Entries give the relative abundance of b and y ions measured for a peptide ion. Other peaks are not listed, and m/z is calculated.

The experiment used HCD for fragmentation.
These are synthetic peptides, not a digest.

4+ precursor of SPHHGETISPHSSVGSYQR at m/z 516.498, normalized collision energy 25
175.12 6 y1
185.09 26 b2
230.11 3 b4++
233.62 9 y3++
258.62 3 b5++
277.14 9 y4++
303.18 14 y2
305.65 3 y5++
322.15 6 b3
323.14 37 b6++
355.19 6 y6++
373.66 26 b7++
394.19 46 b11+++
423.20 46 b12+++
430.21 17 b8++
442.22 9 y8++
452.21 49 b13+++
459.21 11 b4
466.24 29 y3
473.57 3 y13+++
473.72 17 b9++
485.23 23 b14+++
504.24 17 b15+++
510.75 37 y9++
522.25 17 b10++
533.25 3 b16+++
553.27 20 y4
559.27 37 y10++
581.28 11 y16+++
590.78 11 b11++
602.79 77 y11++
610.29 100 y5
626.97 94 y17+++
645.27 9 b6
659.33 60 y12++
677.81 11 b13++
709.36 26 y6
709.85 49 y13++
727.34 9 b14++
746.32 20 b7
755.86 17 b15++
774.38 6 y14++
796.39 29 y7
799.37 9 b16++
802.89 11 y15++
883.43 34 y8

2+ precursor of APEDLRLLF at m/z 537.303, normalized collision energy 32
166.09 23 y1
169.10 16 b2
279.17 5 y2
298.14 2 b3
341.68 1 b6++
398.22 5 b7++
413.17 3 b4
454.76 3 b8++
501.78 100 y8++
548.36 9 y4
661.44 35 y5
682.35 5 b6
776.47 50 y6
795.44 8 b7
905.51 68 y7
908.52 6 b8
1002.56 13 y8

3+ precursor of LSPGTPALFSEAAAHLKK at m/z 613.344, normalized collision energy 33
147.11 17 y1
201.12 34 b2
275.21 15 y2
334.22 5 y6++
369.73 6 y7++
388.29 9 y3
477.77 11 y9++
525.35 16 y4
551.31 14 y10++
596.39 15 y5
607.85 11 y11++
643.37 10 y12++
667.42 21 y6
691.89 100 y13++
738.46 34 y7
742.42 15 y14++
770.93 24 y15++
819.45 32 y16++
862.97 2 y17++
867.50 22 y8
954.54 48 y9
1101.61 35 y10
1214.69 13 y11
1285.73 6 y12
1382.78 12 y13

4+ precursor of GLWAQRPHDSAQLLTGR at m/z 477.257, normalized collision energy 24
167.10 2 y3++
171.11 5 b2
175.12 4 y1
223.64 5 y4++
232.14 9 y2
280.18 1 y5++
333.19 85 y3
357.19 1 b3
446.27 40 y4
449.89 4 b12+++
473.75 2 b8++
487.58 1 b13+++
517.28 2 y14+++
558.96 2 b15+++
559.36 13 y5
574.78 4 b10++
579.30 6 y15+++
610.30 25 b11++
674.33 100 b12++
712.39 2 b6
730.87 55 b13++
787.42 2 b14++

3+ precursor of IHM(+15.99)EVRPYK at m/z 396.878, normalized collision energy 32
147.11 67 y1
251.15 100 b2
310.18 15 y2
331.70 100 y5++
391.70 9 b6++
396.22 15 y6++
398.19 9 b3
407.23 48 y3
469.74 33 y7++
521.76 6 b8++
527.23 12 b4
538.27 82 y8++
563.33 27 y4
662.40 55 y5
791.44 64 y6
938.48 21 y7

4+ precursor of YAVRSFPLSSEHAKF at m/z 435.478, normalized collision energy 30
166.09 65 y1
235.11 27 b2
245.64 8 b4++
251.64 12 y4++
289.16 4 b5++
339.18 31 y9+++
359.68 15 y6++
362.69 8 b6++
365.22 19 y3
403.20 35 y7++
459.74 15 y8++
490.28 88 b4
502.28 54 y4
508.26 42 y9++
525.95 35 y14+++
577.31 19 b5
631.32 8 y5
718.35 35 y6
724.38 38 b6
805.38 100 y7
918.47 23 y8

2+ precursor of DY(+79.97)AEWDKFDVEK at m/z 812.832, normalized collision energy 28
147.11 69 y1
276.16 51 y2
359.06 83 b2
375.22 62 y3
430.10 72 b3
490.25 16 y4
559.14 77 b4
633.80 79 y10++
637.32 48 y5
755.32 49 y11++
765.41 49 y6
880.44 65 y7
1066.52 100 y8
1195.56 42 y9
1250.44 67 b9
1266.60 21 y10
1478.55 24 b11

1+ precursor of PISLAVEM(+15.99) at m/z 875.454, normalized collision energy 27
166.05 19 y1
211.14 31 b2
295.10 37 y2
298.18 46 b3
394.16 20 y3
411.26 37 b4
465.20 21 y4
482.30 100 b5
578.29 9 y5
581.37 47 b6
710.41 12 b7

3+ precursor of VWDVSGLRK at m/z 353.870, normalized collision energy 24
147.11 4 y1
280.68 7 y5++
286.15 7 b2
303.21 1 y2
330.21 12 y6++
387.73 52 y7++
401.18 6 b3
416.30 2 y3
473.32 12 y4
480.77 100 y8++
560.35 43 y5
659.42 16 y6
774.45 12 y7

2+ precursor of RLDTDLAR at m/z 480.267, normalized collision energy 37
175.12 70 y1
246.16 5 y2
270.19 4 b2
359.24 70 y3
385.22 30 b3
474.27 5 y4
486.27 7 b4
575.31 31 y5
601.29 100 b5
690.34 21 y6
714.38 27 b6
785.42 15 b7
803.43 23 y7